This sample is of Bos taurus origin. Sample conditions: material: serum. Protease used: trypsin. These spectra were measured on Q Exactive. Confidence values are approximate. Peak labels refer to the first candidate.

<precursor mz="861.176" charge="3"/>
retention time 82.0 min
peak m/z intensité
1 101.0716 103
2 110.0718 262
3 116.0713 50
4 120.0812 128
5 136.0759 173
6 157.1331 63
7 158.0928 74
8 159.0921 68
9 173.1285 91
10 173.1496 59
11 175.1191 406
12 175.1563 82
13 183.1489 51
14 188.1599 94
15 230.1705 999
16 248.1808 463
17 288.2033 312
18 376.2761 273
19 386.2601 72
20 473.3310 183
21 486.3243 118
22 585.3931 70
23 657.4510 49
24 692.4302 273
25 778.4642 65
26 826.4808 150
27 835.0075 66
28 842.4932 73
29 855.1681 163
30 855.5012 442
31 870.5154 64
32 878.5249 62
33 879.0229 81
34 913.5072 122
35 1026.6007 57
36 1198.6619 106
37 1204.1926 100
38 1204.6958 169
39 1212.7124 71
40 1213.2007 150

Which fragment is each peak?
175.1191 y1, 288.2033 y2, 826.4808 y7, 913.5072 y8, 1026.6007 y9, 692.4302 y10(2+), 870.5154 y13(2+), 486.3243 b2, 585.3931 b3, 842.4932 b5, 1198.6619 b8, 778.4642 b9(2+), 835.0075 b10(2+), 878.5249 b11(2+), 1204.1926 b17(2+), 158.0928 y1-NH3, 101.0716 a1, 855.1681 precursor-H2O(3+), 855.5012 precursor-NH3(3+), 230.1705 cleaved tag, 879.0229 b11(2+) isotope, 1204.6958 b17(2+) isotope

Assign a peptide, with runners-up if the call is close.
QK[TMT6plex]VQELQDK[TMT6plex]LSPLAQELR, confident

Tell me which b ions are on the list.
b2, b3, b5, b8, b9, b10, b11 and b17.

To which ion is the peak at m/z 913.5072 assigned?
mz=913.5072; ion=y8; description=the last 8 residues (SPLAQELR), charge 1+

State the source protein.
Apolipoprotein A-I (APOA1, P15497), residues 155 to 172.

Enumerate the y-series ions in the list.
y1, y2, y7, y8, y9, y10 and y13.